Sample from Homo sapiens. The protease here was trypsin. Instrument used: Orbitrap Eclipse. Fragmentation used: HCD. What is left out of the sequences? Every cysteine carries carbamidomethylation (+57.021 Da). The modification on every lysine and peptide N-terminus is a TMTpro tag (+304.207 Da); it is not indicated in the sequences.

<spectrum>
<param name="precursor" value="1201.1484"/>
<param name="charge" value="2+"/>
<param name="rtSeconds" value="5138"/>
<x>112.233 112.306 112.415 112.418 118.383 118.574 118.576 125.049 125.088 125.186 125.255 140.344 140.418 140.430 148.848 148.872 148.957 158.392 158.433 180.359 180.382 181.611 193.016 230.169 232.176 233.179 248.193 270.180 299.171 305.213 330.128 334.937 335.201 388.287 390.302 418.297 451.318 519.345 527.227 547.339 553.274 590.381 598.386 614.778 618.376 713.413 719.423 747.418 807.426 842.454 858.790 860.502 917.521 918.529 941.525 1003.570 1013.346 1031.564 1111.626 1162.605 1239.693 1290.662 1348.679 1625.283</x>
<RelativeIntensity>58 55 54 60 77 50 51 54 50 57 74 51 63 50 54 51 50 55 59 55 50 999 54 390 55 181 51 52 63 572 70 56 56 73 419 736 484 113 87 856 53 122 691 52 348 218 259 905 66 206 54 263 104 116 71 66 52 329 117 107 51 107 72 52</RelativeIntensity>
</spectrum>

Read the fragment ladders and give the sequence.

The precursor appears at m/z 1201.1484 with charge 2+; its neutral mass is 2400.282 Da.

y-ion series, C-terminus onward, starting at 19.018 (water plus a proton):
y1 451.318: +432.300 = K(+304.21)
y2 598.386: +147.068 = F
y3 713.413: +115.027 = D
y4 842.454: +129.041 = E
y5 941.525: +99.071 = V
y7 1111.626: +170.101 = a gap that fits A + V, or G + L/I (order open)
y8 1239.693: +128.067 = Q
Beyond the last y ion, up to the whole peptide (MH+): 1161.60 = an open gap

b ions read from the N-terminal end; the starting point is a proton (1.007):
b1 418.297: +417.290 = L/I with the terminal +304.21
b2 547.339: +129.042 = E
b3 618.376: +71.037 = A
b4 747.418: +129.042 = E
b5 860.502: +113.084 = L/I
b6 917.521: +57.019 = G
b7 1031.564: +114.043 = N
b8 1162.605: +131.041 = M
b9 1290.662: +128.057 = Q

So far the sequence reads LEAELGNMQ[170.101 Da]VEDFK, with masses in place of the unread parts. Any L could be I.

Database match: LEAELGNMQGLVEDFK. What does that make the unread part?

The gap of 170.101 is GL, calculated 170.106.
Whole peptide: calculated 2400.286 Da, measured 2400.282.

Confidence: 99%
Peak labels: 747.42 [b4], 547.34 [b2], 418.30 [b1], 598.39 [y2], 305.21 [tag ion], 451.32 [y1], 390.30 [a1], 618.38 [b3], 1031.56 [b7], 860.50 [b5], 719.42 [a4], 713.41 [y3], 842.45 [y4], 590.38 [a3], 1111.63 [y7], 918.53 [b6+i], 519.35 [a2], 1290.66 [b9], 1162.61 [b8], 917.52 [b6], 941.53 [y5], 330.13 [int. EAE], 1003.57 [a7], 299.17 [int. QGL], 270.18 [int. GLV], 1239.69 [y8]